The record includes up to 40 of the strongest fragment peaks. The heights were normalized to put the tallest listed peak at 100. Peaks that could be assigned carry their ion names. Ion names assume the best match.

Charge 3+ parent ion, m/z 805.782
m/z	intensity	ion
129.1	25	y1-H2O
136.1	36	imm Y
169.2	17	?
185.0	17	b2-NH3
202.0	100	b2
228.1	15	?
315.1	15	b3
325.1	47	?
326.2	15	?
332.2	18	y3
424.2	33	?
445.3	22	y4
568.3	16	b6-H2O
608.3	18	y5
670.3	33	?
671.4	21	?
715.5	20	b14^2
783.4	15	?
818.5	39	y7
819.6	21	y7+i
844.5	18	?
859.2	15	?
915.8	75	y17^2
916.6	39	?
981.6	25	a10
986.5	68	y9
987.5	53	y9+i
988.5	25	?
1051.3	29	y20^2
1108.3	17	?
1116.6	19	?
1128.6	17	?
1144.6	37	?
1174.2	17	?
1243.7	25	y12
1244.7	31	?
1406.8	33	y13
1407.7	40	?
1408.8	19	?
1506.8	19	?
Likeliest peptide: SNLGTIPVQVYGAEPAPIYIKGK (strong, 90%)
Modified residues: none
Chemical formula: C112H179N27O32
Intensity explained: 56%
Bond coverage: 10 of 22
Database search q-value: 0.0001
Taxon: Xenopus laevis
Order taken from the database: S1-N2, G4-I6, P7-V10, G12-E14, P15-A16, P17-I18, K21-K23

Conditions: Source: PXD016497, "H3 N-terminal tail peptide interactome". The sample derives from Xenopus laevis. Sample details: material: egg extract; extract: biotinylated H3.3 N-terminal tail peptide pull-down, streptavidin beads. The protein sample was treated with trypsin for digestion. Spectra were recorded on Orbitrap Fusion using HCD fragmentation. Fragment m/z values are accurate only to about 0.5.